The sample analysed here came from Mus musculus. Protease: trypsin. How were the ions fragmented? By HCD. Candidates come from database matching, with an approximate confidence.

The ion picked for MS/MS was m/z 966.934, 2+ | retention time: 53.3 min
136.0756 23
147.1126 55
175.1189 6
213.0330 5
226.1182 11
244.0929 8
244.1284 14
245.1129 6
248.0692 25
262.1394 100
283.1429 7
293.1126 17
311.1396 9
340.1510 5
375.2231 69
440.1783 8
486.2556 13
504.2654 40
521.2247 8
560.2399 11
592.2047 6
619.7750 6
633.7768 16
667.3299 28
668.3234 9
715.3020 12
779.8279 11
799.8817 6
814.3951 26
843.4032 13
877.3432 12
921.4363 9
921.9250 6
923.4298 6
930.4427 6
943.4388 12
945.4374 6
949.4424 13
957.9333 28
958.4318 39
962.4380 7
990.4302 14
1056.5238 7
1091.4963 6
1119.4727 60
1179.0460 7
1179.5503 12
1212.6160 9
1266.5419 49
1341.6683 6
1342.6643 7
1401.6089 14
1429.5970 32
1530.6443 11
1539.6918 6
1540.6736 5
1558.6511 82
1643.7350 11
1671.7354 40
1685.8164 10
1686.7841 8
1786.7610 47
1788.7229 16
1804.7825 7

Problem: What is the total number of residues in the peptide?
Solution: It contains 15 residues.

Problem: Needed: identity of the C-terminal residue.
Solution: It is lysine (K).

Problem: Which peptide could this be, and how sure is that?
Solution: SC[+57.0215]SQEERIEFYELDK (0.99)

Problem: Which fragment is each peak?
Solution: 147.1126: y1+; 262.1394: y2+; 375.2231: y3+; 504.2654: y4+; 667.3299: y5+; 814.3951: y6+; 943.4388: y7+; 1056.5238: y8+; 1212.6160: y9+; 1341.6683: y10+; 799.8817: y12++; 1685.8164: y13+; 843.4032: y13++; 923.4298: y14++; 248.0692: b2+; 592.2047: b5+; 877.3432: b7+; 990.4302: b8+; 1119.4727: b9+; 560.2399: b9++; 1266.5419: b10+; 633.7768: b10++; 1429.5970: b11+; 715.3020: b11++; 1558.6511: b12+; 779.8279: b12++; 1671.7354: b13+; 1786.7610: b14+; 244.1284: y2-H2O+; 245.1129: y2-NH3+; 486.2556: y4-H2O+; 962.4380: a8+; 1401.6089: a11+; 1530.6443: a12+; 1643.7350: a13+; 957.9333: precursor-H2O++; 958.4318: precursor-NH3++; 283.1429: FY-CO internal; 293.1126: YE internal; 311.1396: FY internal; 440.1783: EFY internal; 521.2247: YELD internal; 136.0756: Y immonium; 1342.6643: y10+ iso1